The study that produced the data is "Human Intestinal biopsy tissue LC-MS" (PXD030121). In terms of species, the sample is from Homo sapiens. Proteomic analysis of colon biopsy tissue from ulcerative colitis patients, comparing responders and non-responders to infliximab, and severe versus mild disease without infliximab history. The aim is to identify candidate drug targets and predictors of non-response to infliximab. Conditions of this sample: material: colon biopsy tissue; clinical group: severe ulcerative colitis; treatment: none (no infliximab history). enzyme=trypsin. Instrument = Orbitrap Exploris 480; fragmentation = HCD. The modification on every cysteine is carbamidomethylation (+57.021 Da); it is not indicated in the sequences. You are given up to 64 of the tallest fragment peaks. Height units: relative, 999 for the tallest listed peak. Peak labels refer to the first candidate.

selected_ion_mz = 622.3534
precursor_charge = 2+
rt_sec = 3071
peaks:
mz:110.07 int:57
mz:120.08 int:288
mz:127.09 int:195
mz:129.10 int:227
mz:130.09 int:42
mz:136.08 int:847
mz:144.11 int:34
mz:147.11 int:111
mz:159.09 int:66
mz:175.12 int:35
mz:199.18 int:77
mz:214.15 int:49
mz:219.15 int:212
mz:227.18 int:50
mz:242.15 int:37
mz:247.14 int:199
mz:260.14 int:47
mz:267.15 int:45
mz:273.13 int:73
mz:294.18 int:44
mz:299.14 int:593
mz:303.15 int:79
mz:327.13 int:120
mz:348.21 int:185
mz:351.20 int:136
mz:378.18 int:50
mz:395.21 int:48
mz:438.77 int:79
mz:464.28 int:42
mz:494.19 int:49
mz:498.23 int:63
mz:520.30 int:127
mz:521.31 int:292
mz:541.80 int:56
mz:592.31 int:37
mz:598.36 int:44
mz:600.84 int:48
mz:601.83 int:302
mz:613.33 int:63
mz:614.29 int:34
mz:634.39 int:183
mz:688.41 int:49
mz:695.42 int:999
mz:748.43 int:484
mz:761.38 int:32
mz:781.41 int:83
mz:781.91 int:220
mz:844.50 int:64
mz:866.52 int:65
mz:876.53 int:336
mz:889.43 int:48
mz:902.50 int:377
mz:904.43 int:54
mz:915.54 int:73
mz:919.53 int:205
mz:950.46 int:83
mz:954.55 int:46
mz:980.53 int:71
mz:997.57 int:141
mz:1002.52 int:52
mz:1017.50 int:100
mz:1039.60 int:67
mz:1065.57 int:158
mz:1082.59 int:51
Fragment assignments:
mz,ion
175.12,y1 +R
598.36,y5
695.42,y6 +P
348.21,y6^2+
866.52,y7 +K(+43.01)
997.57,y8 +M
247.14,b2 +FV
378.18,b3 +M
980.53,y8-17
219.15,a2
521.31,internal PPQVV
120.08,immonium F
Suggested sequence: FVMK(+43.01)PPQVVR
Chance of being right: 0.90
Modifications: carbamylation on K4; Mass error: +1.2 ppm; Matched intensity: 28%; Cleavages seen: 5 of 9; Taxon: Homo sapiens